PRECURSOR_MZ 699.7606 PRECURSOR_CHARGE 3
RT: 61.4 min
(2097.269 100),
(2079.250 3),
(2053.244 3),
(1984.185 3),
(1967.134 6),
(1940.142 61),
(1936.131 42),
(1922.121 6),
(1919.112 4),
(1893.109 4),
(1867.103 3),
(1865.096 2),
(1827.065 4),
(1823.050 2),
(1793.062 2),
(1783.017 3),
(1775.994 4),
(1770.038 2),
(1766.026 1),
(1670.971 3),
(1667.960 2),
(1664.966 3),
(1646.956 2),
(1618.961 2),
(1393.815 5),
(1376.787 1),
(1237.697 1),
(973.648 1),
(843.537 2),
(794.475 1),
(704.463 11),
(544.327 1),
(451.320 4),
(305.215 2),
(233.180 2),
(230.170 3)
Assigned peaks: 451.32 (y1 +K[+304.2071]); 704.46 (y4 +PGV); 973.65 (y6 +LR); 794.48 (b5); 1393.82 (b10); 1646.96 (b13 +PGV); 843.54 (y5-NH3); 1376.79 (b10-NH3); 1618.96 (a13); 2097.27 (precursor); 305.22 (cleaved tag)
Proposed sequence: [+304.2071]-IGVGYTQTLRPGVK[+304.2071]
Confidence in the match: good
Molecular formula: C83[13C]14H163N21[15N]4O25; Precursor error: -0.2 ppm; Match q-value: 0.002; Residues whose order the peaks leave open: I1-Y5, T6-T8, L9-R10, P11-V13

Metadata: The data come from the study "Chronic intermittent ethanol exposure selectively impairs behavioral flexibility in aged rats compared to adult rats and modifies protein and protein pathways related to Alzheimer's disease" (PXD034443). Source organism: Rattus norvegicus. Peptides were generated by digestion with trypsin. Mass spectrometer used: Q Exactive HF.